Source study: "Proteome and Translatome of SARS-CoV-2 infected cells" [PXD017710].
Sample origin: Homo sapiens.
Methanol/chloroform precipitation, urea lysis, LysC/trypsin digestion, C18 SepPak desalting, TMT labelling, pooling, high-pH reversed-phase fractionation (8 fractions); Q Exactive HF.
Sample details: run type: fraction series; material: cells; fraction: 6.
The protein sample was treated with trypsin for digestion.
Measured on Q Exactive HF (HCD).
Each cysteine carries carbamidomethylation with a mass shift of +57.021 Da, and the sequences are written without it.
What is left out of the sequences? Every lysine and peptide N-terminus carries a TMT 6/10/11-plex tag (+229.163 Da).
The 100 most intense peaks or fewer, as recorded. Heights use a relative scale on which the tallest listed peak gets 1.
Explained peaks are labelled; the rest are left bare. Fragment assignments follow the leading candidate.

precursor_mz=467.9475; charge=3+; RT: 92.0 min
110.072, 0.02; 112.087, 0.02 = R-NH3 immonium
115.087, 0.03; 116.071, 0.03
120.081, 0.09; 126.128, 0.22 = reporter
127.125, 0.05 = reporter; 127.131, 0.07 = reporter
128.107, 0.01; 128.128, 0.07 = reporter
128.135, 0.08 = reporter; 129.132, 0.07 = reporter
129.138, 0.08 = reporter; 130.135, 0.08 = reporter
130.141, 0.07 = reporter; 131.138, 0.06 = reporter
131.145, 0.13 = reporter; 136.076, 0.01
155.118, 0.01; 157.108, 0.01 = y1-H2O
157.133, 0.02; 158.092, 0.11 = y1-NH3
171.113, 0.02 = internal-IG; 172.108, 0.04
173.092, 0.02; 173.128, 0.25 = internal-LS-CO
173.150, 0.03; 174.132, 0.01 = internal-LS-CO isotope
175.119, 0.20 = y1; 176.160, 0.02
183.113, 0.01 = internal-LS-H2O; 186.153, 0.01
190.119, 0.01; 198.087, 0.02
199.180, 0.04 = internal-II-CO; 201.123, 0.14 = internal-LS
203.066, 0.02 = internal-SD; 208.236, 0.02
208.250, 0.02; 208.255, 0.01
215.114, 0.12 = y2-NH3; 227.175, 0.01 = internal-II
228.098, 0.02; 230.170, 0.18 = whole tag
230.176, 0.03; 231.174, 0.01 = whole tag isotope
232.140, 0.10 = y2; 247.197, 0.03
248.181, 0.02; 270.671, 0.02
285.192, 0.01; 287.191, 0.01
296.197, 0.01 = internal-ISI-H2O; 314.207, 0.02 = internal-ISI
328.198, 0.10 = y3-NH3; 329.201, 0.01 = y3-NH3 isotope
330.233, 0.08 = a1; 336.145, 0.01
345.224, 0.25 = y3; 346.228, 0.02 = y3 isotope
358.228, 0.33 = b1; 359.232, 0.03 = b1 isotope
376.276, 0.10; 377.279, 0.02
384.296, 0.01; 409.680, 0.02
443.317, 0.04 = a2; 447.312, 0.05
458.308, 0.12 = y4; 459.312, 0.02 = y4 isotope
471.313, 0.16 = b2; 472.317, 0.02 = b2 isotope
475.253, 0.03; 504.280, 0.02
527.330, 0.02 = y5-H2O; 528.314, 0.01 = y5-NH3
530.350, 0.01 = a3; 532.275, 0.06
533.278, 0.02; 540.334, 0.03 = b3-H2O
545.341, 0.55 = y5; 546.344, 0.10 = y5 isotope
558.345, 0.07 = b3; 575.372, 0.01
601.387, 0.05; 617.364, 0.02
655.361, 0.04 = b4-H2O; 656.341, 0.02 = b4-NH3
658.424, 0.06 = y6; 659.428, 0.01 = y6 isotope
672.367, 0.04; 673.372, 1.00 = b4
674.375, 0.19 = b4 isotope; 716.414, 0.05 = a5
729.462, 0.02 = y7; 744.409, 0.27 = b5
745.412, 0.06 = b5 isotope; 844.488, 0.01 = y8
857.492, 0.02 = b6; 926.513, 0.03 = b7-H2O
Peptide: QLSDAISIIGR
Estimated confidence: very high
Mods: only the fixed ones
Molecular formula: C58[13C]4H109N16[15N]O19
Explained intensity: 85%
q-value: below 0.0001